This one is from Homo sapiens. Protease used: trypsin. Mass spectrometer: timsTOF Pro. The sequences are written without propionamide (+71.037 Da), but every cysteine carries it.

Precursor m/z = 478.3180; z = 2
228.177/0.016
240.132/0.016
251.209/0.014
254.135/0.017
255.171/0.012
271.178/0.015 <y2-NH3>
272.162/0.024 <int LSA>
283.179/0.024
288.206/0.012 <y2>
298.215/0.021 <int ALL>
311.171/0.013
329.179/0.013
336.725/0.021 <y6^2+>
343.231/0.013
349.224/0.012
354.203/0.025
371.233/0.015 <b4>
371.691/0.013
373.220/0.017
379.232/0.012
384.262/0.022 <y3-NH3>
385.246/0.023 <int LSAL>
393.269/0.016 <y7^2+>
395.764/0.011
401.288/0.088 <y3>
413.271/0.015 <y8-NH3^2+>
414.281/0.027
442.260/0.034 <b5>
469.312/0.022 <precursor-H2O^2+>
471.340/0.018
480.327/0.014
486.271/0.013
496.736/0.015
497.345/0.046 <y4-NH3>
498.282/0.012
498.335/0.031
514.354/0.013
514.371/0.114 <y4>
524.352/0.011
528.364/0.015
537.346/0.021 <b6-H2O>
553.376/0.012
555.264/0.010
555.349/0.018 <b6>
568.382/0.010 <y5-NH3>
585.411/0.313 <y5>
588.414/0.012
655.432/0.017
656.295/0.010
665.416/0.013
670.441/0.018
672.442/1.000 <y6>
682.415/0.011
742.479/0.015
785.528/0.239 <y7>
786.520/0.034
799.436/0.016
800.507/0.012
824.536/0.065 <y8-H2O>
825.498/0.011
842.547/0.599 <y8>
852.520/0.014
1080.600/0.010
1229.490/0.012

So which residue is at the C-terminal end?
R = arginine.

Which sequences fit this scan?
1. LGLSALLLR, probability 99%

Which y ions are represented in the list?
y2, y3, y4, y5, y6, y7 and y8.